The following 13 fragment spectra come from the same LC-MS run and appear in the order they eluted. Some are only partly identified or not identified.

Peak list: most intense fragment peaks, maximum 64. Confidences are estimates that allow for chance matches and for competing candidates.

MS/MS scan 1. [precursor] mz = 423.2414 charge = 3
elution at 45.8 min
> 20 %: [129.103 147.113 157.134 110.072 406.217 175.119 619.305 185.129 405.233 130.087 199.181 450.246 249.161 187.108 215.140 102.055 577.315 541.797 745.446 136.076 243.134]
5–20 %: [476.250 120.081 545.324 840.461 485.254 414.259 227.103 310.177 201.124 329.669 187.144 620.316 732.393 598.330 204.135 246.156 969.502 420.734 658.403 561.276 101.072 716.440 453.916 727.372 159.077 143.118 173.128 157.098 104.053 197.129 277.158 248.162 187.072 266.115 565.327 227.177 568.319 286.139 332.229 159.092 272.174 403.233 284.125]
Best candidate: LALELEHEKGK via the M+1 peak
Confidence in the match: confident, 99%
Alternative assignments: none in contention
Elemental formula: C56H95N15O18 | Protein: Golgin subfamily A member 3 (GOLGA3, Q08378) | Neutral mass: 1266.702 Da (M+1 peak)
Assigned peaks:
m/z 147.113: y1
m/z 204.135: y2
m/z 332.229: y3
m/z 598.330: y5
m/z 727.372: y6
m/z 840.461: y7
m/z 420.734: y7(2+)
m/z 969.502: y8
m/z 485.254: y8(2+)
m/z 541.797: y9(2+)
m/z 577.315: y10(2+)
m/z 185.129: b2
m/z 129.103: y1-H2O
m/z 130.087: y1-NH3
m/z 187.108: y2-NH3
m/z 476.250: y8-H2O(2+)
m/z 157.134: a2
m/z 102.055: imm(E)
m/z 110.072: imm(H)

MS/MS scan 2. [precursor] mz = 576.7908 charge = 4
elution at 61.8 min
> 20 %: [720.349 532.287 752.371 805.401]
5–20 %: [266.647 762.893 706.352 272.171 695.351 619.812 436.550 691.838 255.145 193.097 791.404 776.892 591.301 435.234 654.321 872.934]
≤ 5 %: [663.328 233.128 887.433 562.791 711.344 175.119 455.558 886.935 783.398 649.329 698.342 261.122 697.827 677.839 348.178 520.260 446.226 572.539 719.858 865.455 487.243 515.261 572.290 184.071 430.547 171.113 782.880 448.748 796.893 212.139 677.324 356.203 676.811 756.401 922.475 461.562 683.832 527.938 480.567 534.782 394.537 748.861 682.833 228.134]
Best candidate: unknown
Neutral mass: 2303.134 Da

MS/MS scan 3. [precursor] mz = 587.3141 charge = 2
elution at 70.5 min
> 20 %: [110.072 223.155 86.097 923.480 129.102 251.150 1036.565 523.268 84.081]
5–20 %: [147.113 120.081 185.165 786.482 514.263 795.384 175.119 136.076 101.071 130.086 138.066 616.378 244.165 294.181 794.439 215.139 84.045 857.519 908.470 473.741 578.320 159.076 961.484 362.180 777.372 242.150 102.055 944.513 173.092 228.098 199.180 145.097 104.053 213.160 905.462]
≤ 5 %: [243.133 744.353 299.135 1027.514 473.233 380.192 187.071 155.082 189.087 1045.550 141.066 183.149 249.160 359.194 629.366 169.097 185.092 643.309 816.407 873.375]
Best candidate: HIEIQVLGDK plus a sodium ion in place of a proton (+21.982 Da), site not determined
Confidence in the match: tentative, 40%
Alternative assignments: none in contention
Neutral mass: 1172.614 Da
Assigned peaks:
m/z 147.113: y1
m/z 794.439: y7
m/z 923.480: y8
m/z 1036.565: y9
m/z 251.150: b2
m/z 380.192: b3
m/z 1027.514: b9
m/z 514.263: b9(2+)
m/z 129.102: y1-H2O
m/z 130.086: y1-NH3
m/z 905.462: y8-H2O
m/z 362.180: b3-H2O
m/z 223.155: a2
m/z 185.165: int(VL-CO)
m/z 213.160: int(VL)
m/z 215.139: int(IE-CO)
m/z 242.150: int(IQ)
m/z 243.133: int(IE)
m/z 84.045: imm(E-H2O)
m/z 84.081: imm(K-NH3)
m/z 86.097: imm(L/I)
m/z 101.071: imm(Q)
m/z 102.055: imm(E)
m/z 110.072: imm(H)

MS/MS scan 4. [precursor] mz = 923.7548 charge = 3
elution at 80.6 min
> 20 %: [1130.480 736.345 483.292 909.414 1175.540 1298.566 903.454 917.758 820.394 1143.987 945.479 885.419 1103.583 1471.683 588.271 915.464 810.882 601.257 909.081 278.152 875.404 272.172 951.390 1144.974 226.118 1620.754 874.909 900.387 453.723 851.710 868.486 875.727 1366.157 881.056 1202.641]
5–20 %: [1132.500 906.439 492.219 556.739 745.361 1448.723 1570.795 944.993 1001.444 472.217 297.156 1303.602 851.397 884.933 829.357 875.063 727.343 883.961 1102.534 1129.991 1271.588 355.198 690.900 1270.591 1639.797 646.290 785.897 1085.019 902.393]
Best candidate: DRAEEPMATEPAPAGAPGDLGSQPPAAK plus a potassium ion in place of a proton (+37.956 Da), site not determined
Confidence in the match: tentative, 40%
Alternative assignments: none in contention
Neutral mass: 2768.243 Da
Assigned peaks:
m/z 483.292: y5
m/z 868.486: y9
m/z 1175.540: y12
m/z 588.271: y12(2+)
m/z 1303.602: y14
m/z 1471.683: y16
m/z 736.345: y16(2+)
m/z 1639.797: y18
m/z 820.394: y18(2+)
m/z 884.933: y19(2+)
m/z 1085.019: y23(2+)
m/z 885.419: y27(3+)
m/z 472.217: b4
m/z 601.257: b5
m/z 829.357: b7
m/z 900.387: b8
m/z 1001.444: b9
m/z 1130.480: b10
m/z 1298.566: b12
m/z 874.909: b18(2+)
m/z 951.390: b19(2+)
m/z 1143.987: b23(2+)
m/z 727.343: y16-H2O(2+)
m/z 492.219: b9-H2O(2+)
m/z 556.739: b10-H2O(2+)
m/z 917.758: prec-H2O(3+)
m/z 226.118: int(QP)
m/z 297.156: int(APAG)
m/z 875.404: b18(2+) isotope

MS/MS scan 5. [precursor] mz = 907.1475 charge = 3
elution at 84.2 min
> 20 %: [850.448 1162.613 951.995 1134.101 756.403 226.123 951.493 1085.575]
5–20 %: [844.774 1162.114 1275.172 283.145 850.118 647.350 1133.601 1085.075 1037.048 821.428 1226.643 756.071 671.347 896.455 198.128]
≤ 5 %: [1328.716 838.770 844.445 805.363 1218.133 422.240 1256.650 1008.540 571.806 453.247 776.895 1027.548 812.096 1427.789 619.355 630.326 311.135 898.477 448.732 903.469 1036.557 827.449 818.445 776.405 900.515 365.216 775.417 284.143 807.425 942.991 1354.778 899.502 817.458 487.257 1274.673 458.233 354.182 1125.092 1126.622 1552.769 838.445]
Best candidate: unknown
Neutral mass: 2718.421 Da

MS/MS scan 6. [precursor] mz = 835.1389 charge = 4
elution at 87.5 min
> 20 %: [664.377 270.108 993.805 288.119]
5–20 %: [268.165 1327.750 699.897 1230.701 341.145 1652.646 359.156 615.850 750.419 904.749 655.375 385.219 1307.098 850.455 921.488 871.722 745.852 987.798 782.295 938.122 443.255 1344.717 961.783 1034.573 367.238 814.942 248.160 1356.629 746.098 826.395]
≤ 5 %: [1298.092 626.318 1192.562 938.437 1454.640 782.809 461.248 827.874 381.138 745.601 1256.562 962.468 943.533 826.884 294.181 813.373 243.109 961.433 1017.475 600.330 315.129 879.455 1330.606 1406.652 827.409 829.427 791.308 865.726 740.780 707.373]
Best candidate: GTEAPAVVTEEEDDDEETAPPVIAPRPDHTK plus a sodium ion in place of a proton (+21.982 Da), site not determined
Confidence in the match: fairly confident, 90%
Alternative assignments: none in contention
Protein: Serine/threonine-protein kinase PAK 2 (PAK2, Q13177) | Neutral mass: 3336.526 Da
Assigned peaks:
m/z 248.160: y2
m/z 385.219: y3
m/z 850.455: y7
m/z 921.488: y8
m/z 461.248: y8(2+)
m/z 1034.573: y9
m/z 1230.701: y11
m/z 615.850: y11(2+)
m/z 1327.750: y12
m/z 664.377: y12(2+)
m/z 443.255: y12(3+)
m/z 699.897: y13(2+)
m/z 750.419: y14(2+)
m/z 814.942: y15(2+)
m/z 879.455: y16(2+)
m/z 1256.562: y22(2+)
m/z 1307.098: y23(2+)
m/z 871.722: y23(3+)
m/z 1356.629: y24(2+)
m/z 904.749: y24(3+)
m/z 993.805: y27(3+)
m/z 1017.475: y28(3+)
m/z 288.119: b3
m/z 359.156: b4
m/z 626.318: b7
m/z 655.375: y12-H2O(2+)
m/z 1298.092: y23-H2O(2+)
m/z 270.108: b3-H2O
m/z 341.145: b4-H2O
m/z 707.373: b8-H2O
m/z 268.165: int(PAV)
m/z 294.181: int(PPV)

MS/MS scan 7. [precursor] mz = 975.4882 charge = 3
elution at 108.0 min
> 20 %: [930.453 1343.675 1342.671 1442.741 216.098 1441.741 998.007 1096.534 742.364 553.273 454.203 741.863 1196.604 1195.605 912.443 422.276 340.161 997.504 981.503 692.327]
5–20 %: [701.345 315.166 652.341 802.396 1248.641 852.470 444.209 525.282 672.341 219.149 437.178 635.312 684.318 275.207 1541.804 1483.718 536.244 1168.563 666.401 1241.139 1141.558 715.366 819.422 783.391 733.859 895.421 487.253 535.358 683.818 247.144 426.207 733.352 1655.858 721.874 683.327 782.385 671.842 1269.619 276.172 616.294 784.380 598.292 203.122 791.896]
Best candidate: SQVEKETQPGGQNVVFVDEGEMIFKK via the M+1 peak
Confidence in the match: fairly confident, 85%
Alternative assignments: none in contention
Elemental formula: C128H203N33O43S | Protein: Synaptotagmin-like protein 4 (SYTL4, Q96C24) | Neutral mass: 2923.443 Da (M+1 peak)
Assigned peaks:
m/z 275.207: y2
m/z 422.276: y3
m/z 535.358: y4
m/z 666.401: y5
m/z 852.470: y7
m/z 981.503: y8
m/z 1096.534: y9
m/z 1195.605: y10
m/z 1342.671: y11
m/z 671.842: y11(2+)
m/z 1441.741: y12
m/z 997.504: y18(2+)
m/z 216.098: b2
m/z 315.166: b3
m/z 444.209: b4
m/z 701.345: b6
m/z 802.396: b7
m/z 930.453: b8
m/z 1141.558: b11
m/z 1269.619: b12
m/z 635.312: b12(2+)
m/z 692.327: b13(2+)
m/z 741.863: b14(2+)
m/z 819.422: y14-NH3(2+)
m/z 683.327: b6-H2O
m/z 684.318: b6-NH3
m/z 784.380: b7-H2O
m/z 912.443: b8-H2O
m/z 683.818: b13-NH3(2+)
m/z 733.352: b14-NH3(2+)
m/z 782.385: b15-H2O(2+)
m/z 219.149: int(VF-CO)
m/z 247.144: int(VF)
m/z 276.172: int(FK)
m/z 340.161: int(QPGG)
m/z 454.203: int(PGGQN)
m/z 487.253: int(KETQ)
m/z 553.273: int(PGGQNV)
m/z 672.341: y11(2+) isotope
m/z 733.859: b14-NH3(2+) isotope
m/z 742.364: b14(2+) isotope
m/z 998.007: y18(2+) isotope
m/z 1196.604: y10 isotope
m/z 1343.675: y11 isotope
m/z 1442.741: y12 isotope

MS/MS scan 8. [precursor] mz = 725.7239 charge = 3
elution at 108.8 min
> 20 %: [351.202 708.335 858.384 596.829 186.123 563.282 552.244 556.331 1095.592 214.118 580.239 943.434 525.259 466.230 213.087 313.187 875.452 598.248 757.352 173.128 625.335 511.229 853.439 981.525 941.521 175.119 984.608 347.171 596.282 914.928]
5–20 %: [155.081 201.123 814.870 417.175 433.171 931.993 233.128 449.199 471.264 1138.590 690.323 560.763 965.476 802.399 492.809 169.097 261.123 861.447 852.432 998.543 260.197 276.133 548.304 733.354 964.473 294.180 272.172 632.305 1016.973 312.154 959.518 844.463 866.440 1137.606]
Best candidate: NVVLPTETEVAPAKDVTLLK with a calcium ion in place of two protons (+37.947 Da); the site is not settled
Confidence in the match: tentative, 40%
Alternative assignments: none in contention
Neutral mass: 2174.150 Da
Assigned peaks:
m/z 260.197: y2
m/z 984.608: y9
m/z 492.809: y9(2+)
m/z 875.452: y16(2+)
m/z 931.993: y17(2+)
m/z 981.525: y18(2+)
m/z 214.118: b2
m/z 313.187: b3
m/z 866.440: y16-H2O(2+)
m/z 186.123: a2

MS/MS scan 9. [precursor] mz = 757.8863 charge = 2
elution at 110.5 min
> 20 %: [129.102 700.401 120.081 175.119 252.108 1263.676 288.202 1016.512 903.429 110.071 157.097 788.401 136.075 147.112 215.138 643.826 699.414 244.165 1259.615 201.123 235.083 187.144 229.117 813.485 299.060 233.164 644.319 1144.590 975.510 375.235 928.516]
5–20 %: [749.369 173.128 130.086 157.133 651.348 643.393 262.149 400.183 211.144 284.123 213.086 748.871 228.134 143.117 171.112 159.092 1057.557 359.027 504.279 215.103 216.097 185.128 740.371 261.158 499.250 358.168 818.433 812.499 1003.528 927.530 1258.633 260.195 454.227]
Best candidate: LDGNVLDHFSELR
Confidence in the match: confident, 99%
Alternative assignments: none in contention
Elemental formula: C66H103N19O22 | Mass error: +3.7 ppm | Protein: Clustered mitochondria protein homolog (CLUH, O75153) | Neutral mass: 1513.758 Da | Cleavage: one end was not made by the enzyme
Assigned peaks:
m/z 175.119: y1
m/z 288.202: y2
m/z 504.279: y4
m/z 651.348: y5
m/z 788.401: y6
m/z 903.429: y7
m/z 1016.512: y8
m/z 643.826: y11(2+)
m/z 229.117: b2
m/z 400.183: b4
m/z 499.250: b5
m/z 201.123: a2
m/z 748.871: prec-H2O(2+)
m/z 749.369: prec-NH3(2+)
m/z 110.071: imm(H)
m/z 120.081: imm(F)

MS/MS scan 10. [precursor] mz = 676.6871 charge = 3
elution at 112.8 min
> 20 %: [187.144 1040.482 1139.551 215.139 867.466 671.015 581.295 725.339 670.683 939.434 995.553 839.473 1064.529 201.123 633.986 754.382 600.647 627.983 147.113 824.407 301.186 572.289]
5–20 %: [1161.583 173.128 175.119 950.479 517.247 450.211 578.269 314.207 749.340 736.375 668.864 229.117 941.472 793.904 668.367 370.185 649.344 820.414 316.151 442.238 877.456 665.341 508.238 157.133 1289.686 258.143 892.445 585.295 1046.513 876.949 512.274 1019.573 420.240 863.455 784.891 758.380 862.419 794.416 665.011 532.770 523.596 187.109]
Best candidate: no reliable match
Neutral mass: 2027.039 Da

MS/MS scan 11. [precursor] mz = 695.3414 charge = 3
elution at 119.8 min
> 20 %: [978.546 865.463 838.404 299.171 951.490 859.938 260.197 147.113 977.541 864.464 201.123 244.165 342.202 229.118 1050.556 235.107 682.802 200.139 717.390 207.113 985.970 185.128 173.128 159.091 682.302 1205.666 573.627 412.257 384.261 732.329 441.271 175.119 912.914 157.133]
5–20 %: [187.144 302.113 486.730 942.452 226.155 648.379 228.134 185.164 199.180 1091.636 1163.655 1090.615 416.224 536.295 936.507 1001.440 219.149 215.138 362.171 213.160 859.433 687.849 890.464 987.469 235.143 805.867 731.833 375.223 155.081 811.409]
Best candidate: LSDFDR(+0.98)EHFSEVFVDLK
Confidence in the match: doubtful, 35%
Alternative assignments: none in contention
Neutral mass: 2083.002 Da
Assigned peaks:
m/z 147.113: y1
m/z 260.197: y2
m/z 375.223: y3
m/z 936.507: y8
m/z 811.409: y13(2+)
m/z 942.452: y15(2+)
m/z 985.970: y16(2+)
m/z 201.123: b2
m/z 1001.440: b8
m/z 682.802: b11(2+)
m/z 732.329: b12(2+)
m/z 805.867: b13(2+)
m/z 912.914: b15(2+)
m/z 173.128: a2

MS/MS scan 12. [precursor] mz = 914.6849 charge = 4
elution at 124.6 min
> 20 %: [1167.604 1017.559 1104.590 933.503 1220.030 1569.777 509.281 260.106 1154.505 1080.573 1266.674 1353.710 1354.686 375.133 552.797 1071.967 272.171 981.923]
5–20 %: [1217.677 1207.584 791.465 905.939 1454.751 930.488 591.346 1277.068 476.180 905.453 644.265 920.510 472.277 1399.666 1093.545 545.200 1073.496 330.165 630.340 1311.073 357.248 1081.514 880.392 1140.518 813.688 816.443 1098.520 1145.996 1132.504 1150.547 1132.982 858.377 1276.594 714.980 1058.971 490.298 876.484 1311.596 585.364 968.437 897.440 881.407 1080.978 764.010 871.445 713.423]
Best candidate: GISEDSHLESLQDVGQSAAPTFMISPETVTGTGKK with a potassium ion in place of a proton (+37.956 Da) (unlocalised)
Confidence in the match: tentative, 40%
Alternative assignments: none in contention
Neutral mass: 3654.710 Da
Assigned peaks:
m/z 490.298: y5
m/z 591.346: y6
m/z 791.465: y8
m/z 920.510: y9
m/z 1017.559: y10
m/z 509.281: y10(2+)
m/z 1104.590: y11
m/z 552.797: y11(2+)
m/z 1217.677: y12
m/z 968.437: b9
m/z 981.923: b19(2+)
m/z 1080.978: b21(2+)
m/z 1154.505: b22(2+)
m/z 1220.030: b23(2+)
m/z 1150.547: b11-H2O
m/z 858.377: b16-H2O(2+)
m/z 1071.967: b21-H2O(2+)
m/z 1145.996: b22-NH3(2+)
m/z 1311.073: b25-H2O(2+)
m/z 330.165: int(ISE)

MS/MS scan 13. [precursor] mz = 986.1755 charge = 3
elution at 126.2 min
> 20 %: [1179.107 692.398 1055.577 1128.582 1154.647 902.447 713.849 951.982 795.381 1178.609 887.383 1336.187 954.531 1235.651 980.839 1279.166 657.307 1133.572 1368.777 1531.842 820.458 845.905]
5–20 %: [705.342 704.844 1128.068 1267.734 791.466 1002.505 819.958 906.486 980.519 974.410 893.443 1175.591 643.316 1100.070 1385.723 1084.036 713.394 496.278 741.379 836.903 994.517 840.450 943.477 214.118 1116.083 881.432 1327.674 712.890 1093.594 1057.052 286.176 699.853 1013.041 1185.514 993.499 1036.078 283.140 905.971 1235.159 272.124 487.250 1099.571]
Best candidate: SVVNSITGSSNVGDTLPTGQLSN(+0.98)IPWRR
Confidence in the match: leaning, 75%
Alternative assignments: SVVNSITGSSNVGDTLPTGQ(+0.98)LSNIPWRR (doubtful, 10%)
The peaks do not settle the modification site.
Neutral mass: 2955.505 Da
Assigned peaks (best match):
m/z 713.394: y12(2+)
m/z 820.458: y14(2+)
m/z 906.486: y16(2+)
m/z 1013.041: y18(2+)
m/z 1100.070: y20(2+)
m/z 1128.582: y21(2+)
m/z 1179.107: y22(2+)
m/z 1235.651: y23(2+)
m/z 1279.166: y24(2+)
m/z 1336.187: y25(2+)
m/z 1385.723: y26(2+)
m/z 286.176: b3
m/z 487.250: b5
m/z 1327.674: y25-NH3(2+)
m/z 741.379: b8-NH3
m/z 980.519: prec-NH3(3+)
m/z 272.124: int(VGD)

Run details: The study's record names Homo sapiens and Mus musculus. Proteins were subjected to digestion with trypsin. Which instrument? Q Exactive.